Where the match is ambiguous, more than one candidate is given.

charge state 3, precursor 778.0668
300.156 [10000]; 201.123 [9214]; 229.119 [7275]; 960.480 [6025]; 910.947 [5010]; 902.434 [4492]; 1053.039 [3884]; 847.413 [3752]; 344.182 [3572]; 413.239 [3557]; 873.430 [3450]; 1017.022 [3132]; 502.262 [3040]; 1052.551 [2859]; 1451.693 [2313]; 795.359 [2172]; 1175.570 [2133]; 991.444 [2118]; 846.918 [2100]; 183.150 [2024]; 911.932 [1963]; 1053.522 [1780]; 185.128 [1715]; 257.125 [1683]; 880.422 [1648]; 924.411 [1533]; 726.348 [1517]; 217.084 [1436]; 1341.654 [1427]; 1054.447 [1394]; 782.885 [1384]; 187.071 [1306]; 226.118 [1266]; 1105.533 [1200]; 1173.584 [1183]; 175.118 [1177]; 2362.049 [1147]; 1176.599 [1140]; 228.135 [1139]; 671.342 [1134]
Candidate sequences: {"DIALVQQLFEALCKEEPETR": 0.99}
Calculated mass: 2331.1780 Da; Precursor mass error: +0.2 ppm; Explained intensity: 69%; Bond coverage: 11 of 19; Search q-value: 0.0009; Source protein: Proteasome adapter and scaffold protein ECM29 (Ecpas, A0A9J7JAL6); Residues: 437-456; Neutral mass: 2331.179 Da; Residues whose order the peaks leave open: D1-I2, F9-E10, A11-L12, C13-E16, P17-T19
Peak annotations:
175.118	y(1)
185.128	int IA
201.123	a(2)
228.135	int VQ
229.119	b(2)
257.125	int QQ
300.156	b(3)
413.239	b(4)
502.262	y(4)
726.348	y(12)^2
782.885	y(13)^2
846.918	y(14)^2
847.413	y(14)^2 13C
902.434	y(15)-NH3^2
910.947	y(15)^2
960.480	y(16)^2
991.444	y(8)
1017.022	y(17)^2
1052.551	y(18)^2
1175.570	y(10)
1451.693	y(12)

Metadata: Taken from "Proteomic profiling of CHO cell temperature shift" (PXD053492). Sample source (organism): Cricetulus griseus. Sample conditions: strain: CHO-K1 (monoclonal antibody producing); material: cells; medium: SFM-II; treatment: 37 °C (no shift). Proteins were proteolysed with trypsin. Spectra were acquired by HCD fragmentation; the instrument was Orbitrap Eclipse.